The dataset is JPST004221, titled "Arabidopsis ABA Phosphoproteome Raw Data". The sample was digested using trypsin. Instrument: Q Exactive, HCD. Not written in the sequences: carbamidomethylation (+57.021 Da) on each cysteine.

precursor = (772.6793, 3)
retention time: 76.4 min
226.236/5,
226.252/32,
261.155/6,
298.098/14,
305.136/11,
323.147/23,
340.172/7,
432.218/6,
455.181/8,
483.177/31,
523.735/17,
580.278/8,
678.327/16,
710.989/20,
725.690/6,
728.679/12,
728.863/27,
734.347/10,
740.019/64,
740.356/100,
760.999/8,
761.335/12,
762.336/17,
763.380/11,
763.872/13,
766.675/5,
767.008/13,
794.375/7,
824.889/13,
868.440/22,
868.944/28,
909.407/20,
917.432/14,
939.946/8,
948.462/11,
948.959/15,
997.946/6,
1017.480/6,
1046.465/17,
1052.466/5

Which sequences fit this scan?
GQHCPLS(ph)PSLLHDTNFGNNK
Conf.: high

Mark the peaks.
261.16: y2; 432.22: y4; 794.38: y7; 909.41: y8; 1046.47: y9; 523.74: y9^2; 580.28: y10^2; 728.86: y13^2; 917.43: y16^2; 710.99: y18^3; 323.15: b3; 483.18: b4; 868.44: y16-H3PO4^2; 948.46: y17-H3PO4^2; 305.14: b3-H2O; 762.34: b7-H3PO4; 455.18: a4; 740.02: p-H3PO4^3; 766.68: p-H2O^3; 767.01: p-NH3^3; 298.10: internal HC; 740.36: p-H3PO4^3 M+1; 868.94: y16-H3PO4^2 M+1; 948.96: y17-H3PO4^2 M+1